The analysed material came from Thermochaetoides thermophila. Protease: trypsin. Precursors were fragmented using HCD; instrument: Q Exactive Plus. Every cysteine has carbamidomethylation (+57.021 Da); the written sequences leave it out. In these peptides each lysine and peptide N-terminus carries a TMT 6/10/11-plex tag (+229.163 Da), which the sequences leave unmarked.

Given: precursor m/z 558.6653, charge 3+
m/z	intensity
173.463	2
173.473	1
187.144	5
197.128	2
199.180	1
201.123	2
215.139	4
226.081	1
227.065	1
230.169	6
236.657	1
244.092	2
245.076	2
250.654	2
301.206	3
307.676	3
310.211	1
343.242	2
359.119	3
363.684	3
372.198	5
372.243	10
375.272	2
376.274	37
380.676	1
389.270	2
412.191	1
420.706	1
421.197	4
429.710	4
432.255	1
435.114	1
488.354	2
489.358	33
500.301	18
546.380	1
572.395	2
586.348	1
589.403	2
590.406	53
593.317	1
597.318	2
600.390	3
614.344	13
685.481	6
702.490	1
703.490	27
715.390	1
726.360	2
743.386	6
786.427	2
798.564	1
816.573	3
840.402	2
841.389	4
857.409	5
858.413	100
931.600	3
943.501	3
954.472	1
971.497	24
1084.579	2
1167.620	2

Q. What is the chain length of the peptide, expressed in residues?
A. It has 11 residues.

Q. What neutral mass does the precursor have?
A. By the relation M = (m/z − 1.00728) × 3, M is 1672.974 Da.

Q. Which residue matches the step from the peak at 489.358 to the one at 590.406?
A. Between the peaks lies a gap of 101.048, matching threonine (T), for which the residue mass is 101.048.

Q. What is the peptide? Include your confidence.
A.
- AAQNEDILTLK	near certain, 99%

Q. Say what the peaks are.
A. internal LT-CO 187.144 | internal LT-H2O 197.128 | internal LT 215.139 | internal NE-H2O 226.081 | internal ED-H2O 227.065 | whole tag 230.169 | internal NE 244.092 | internal ED 245.076 | b1 301.206 | y4-H2O²⁺ 343.242 | internal NED 359.119 | b2 372.243 | y1 376.274 | y2 489.358 | b3 500.301 | y3-H2O 572.395 | a4 586.348 | y3 590.406 | b4-NH3 597.318 | b4 614.344 | y4-H2O 685.481 | y4 703.490 | a5 715.390 | b5-NH3 726.360 | b5 743.386 | y5-H2O 798.564 | y5 816.573 | b6-H2O 840.402 | b6-NH3 841.389 | b6 858.413 | y6 931.600 | a7 943.501 | b7-NH3 954.472 | b7 971.497 | b8 1084.579 | b9-H2O 1167.620

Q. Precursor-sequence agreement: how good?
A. Against the calculated m/z of 558.6661, the error is -1.5 ppm.

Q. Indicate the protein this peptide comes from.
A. Proliferating cell nuclear antigen (CTHT_0061010, G0SF70, Chaetomium thermophilum), residues 81 to 91.

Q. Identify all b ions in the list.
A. b1, b2, b3, b4, b5, b6, b7 and b8.